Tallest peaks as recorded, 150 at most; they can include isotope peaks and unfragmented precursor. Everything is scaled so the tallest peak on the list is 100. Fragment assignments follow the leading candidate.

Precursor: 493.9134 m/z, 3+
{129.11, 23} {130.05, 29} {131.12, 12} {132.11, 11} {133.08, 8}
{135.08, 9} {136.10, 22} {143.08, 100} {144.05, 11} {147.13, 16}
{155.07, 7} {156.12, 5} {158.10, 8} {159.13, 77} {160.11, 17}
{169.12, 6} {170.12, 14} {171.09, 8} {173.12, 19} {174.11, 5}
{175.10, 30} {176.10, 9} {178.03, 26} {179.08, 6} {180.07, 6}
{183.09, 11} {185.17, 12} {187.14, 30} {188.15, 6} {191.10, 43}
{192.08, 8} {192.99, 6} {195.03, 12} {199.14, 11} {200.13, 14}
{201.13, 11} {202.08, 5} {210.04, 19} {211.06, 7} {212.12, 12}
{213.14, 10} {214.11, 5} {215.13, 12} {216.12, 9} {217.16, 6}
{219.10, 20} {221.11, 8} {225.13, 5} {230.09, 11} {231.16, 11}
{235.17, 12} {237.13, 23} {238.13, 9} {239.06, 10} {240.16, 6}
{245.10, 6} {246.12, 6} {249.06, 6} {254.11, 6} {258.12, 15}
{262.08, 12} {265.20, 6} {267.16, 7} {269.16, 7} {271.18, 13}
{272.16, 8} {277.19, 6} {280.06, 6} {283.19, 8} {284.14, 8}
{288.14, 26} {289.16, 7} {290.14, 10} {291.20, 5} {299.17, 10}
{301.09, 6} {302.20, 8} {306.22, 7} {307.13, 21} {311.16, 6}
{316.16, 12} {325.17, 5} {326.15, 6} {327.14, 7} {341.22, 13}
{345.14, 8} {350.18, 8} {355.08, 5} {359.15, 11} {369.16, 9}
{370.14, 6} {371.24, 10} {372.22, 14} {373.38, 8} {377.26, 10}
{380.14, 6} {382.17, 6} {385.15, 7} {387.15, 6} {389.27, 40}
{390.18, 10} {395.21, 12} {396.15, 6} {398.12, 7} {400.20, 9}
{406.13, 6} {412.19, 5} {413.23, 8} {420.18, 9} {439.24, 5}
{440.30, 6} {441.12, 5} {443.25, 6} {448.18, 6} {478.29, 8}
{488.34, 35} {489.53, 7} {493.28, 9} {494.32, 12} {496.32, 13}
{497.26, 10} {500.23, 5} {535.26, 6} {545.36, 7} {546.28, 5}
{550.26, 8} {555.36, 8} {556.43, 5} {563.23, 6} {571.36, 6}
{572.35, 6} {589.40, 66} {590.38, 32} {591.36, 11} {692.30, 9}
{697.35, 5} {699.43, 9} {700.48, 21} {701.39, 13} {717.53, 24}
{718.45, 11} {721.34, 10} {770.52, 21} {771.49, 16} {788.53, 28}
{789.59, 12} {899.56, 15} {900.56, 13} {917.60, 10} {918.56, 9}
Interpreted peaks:
- immonium W, 159.13
- y5, 589.40
- a2, 191.10
- y3, 389.27
- y4, 488.34
- y5 isotope, 590.38
- y1, 175.10
- y7, 788.53
- y2 or b3-H2O, 288.14
- y6, 717.53
- b2, 219.10
- y3-NH3, 372.22
- y2-NH3, 271.18
- y7 isotope, 789.59
- y6 isotope, 718.45
- b4-H2O or y6²⁺, 359.15
- y3-H2O, 371.24
- y8, 917.60
- y3 isotope, 390.18
- b4, 377.26
- b6, 692.30
- y1-NH3, 158.10
- y4 isotope, 489.53
- b3, 306.22
- y5-H2O, 571.36
- b5, 563.23
First choice: SMSAWEAQTVTLR 0.98
Elemental formula: C63H102N18O21S
Error: -0.3 ppm
Bonds covered: 10 of 12
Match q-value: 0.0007
Measured neutral mass: 1478.718 Da

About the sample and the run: Cleaved with trypsin. Dissociation method: HCD. MS2 resolution: low (0.5 m/z tolerance).